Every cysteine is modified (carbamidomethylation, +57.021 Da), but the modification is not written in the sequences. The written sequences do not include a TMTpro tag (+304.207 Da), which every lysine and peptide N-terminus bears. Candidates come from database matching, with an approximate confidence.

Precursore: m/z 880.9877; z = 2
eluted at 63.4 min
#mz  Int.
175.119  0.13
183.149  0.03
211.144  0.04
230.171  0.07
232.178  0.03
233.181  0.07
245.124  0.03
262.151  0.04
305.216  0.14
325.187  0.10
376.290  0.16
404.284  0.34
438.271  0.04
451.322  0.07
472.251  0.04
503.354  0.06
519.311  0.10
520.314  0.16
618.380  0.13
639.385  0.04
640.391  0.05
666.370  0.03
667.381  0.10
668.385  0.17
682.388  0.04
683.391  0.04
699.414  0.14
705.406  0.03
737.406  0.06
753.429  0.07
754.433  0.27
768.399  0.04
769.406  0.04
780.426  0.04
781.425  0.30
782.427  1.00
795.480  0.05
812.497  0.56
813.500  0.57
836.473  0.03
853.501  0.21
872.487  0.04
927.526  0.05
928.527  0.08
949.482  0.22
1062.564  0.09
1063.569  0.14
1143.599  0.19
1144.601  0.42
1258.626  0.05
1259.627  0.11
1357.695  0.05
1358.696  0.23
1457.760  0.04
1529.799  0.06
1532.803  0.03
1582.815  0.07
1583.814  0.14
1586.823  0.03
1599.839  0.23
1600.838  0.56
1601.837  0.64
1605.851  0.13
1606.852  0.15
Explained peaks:
  175.119 y1
  262.151 y2
  699.414 y6
  812.497 y7
  927.526 y8
  1143.599 y10
  1258.626 y11
  1357.695 y12
  404.284 b1
  503.354 b2
  618.380 b3
  705.406 b4
  949.482 b6
  1062.564 b7
  245.124 y2-NH3
  472.251 y4-NH3
  682.388 y6-NH3
  795.480 y7-NH3
  376.290 a1
  325.187 PLN internal
  438.271 LPLN internal
  305.216 tag ion
  813.500 y7 isotope
Suggested sequence: VVDSEDLPLNISR - likely, 65%; VVDSEDIPLNLSR - unlikely, 30%
These differ only by I and L, which have the same mass.

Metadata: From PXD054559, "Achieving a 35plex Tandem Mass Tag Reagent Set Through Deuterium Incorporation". Sample origin: Homo sapiens. The sample: material: cells. Peptides were generated by digestion with trypsin. Fragmented using HCD.